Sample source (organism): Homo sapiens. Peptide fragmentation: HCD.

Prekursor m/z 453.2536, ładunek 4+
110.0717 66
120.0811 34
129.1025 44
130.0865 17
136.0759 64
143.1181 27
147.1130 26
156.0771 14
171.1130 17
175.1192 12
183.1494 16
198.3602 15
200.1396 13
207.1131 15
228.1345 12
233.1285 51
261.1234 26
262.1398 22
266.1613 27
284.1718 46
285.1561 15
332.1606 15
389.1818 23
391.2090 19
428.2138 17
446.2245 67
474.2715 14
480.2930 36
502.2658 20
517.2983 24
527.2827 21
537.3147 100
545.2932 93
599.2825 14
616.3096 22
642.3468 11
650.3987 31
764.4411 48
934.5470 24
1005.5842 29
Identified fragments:
* 110.0717 = Imm-H
* 129.1025 = y1-H2O
* 130.0865 = y1-NH3
* 136.0759 = Imm-Y
* 143.1181 = internal GI-CO
* 147.1130 = y1
* 171.1130 = internal GI
* 200.1396 = internal IN-CO
* 228.1345 = internal IN
* 233.1285 = internal PY-CO
* 261.1234 = internal PY
* 266.1613 = y2-H2O
* 284.1718 = y2
* 285.1561 = internal GIN
* 332.1606 = internal PYA
* 389.1818 = internal PYAG
* 391.2090 = internal GPVH
* 428.2138 = b4-H2O
* 446.2245 = b4
* 480.2930 = y4
* 502.2658 = internal PYAGI
* 517.2983 = a5
* 527.2827 = b5-H2O
* 537.3147 = y5
* 545.2932 = b5
* 616.3096 = internal PYAGIN
* 642.3468 = b6
* 650.3987 = y6
* 764.4411 = y7
* 934.5470 = y9
* 1005.5842 = y10
Putative IDs:
* KTSEVPYAGINIGPVHK, probability 99%
Monoisotopic mass: 1808.9785 Da; Precursor error: +3.8 ppm; Intensity explained: 87%; Backbone bonds with an ion: 11 of 16; Protein's organism: Homo sapiens; Stretches of unproven order: K1-E4, G9-I10, P14-V15